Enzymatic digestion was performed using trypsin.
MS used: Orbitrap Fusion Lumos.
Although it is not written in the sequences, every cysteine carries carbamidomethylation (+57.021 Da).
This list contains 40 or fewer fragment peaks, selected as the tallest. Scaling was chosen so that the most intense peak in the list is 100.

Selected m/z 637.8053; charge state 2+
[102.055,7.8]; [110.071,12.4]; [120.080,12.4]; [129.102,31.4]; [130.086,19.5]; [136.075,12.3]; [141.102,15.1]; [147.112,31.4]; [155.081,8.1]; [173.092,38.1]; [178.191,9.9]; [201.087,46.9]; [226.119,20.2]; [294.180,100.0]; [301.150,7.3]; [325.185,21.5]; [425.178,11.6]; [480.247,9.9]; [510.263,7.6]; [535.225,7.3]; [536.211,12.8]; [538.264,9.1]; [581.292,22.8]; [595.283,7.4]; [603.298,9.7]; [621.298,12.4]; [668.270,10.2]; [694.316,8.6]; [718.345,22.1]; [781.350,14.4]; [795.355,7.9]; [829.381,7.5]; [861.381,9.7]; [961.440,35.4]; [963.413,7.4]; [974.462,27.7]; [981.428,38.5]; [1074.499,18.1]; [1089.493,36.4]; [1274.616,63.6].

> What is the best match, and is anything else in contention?
#1 AELDQHTADFK - secure, 99%

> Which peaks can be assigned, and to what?
immonium E at 102.055, immonium H at 110.071, immonium F at 120.080, y1-H2O at 129.102, y1-NH3 at 130.086, y1 at 147.112, a2 at 173.092, b2 at 201.087, y2 at 294.180, internal HTAD at 425.178, y4 at 480.247, y5 at 581.292, b6 at 694.316, y6 at 718.345, b7 at 795.355, y7-NH3 at 829.381, y8 at 961.440, b9-H2O at 963.413, b9 at 981.428

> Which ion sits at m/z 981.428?
m/z 981.428 corresponds to b9, i.e. the first 9 residues (AELDQHTAD), charge 1+.

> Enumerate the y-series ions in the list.
y1, y2, y4, y5, y6 and y8.

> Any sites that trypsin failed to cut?
No.

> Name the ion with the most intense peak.
The identity of the m/z 294.180 peak is y2: the last 2 residues (FK), charge 1+.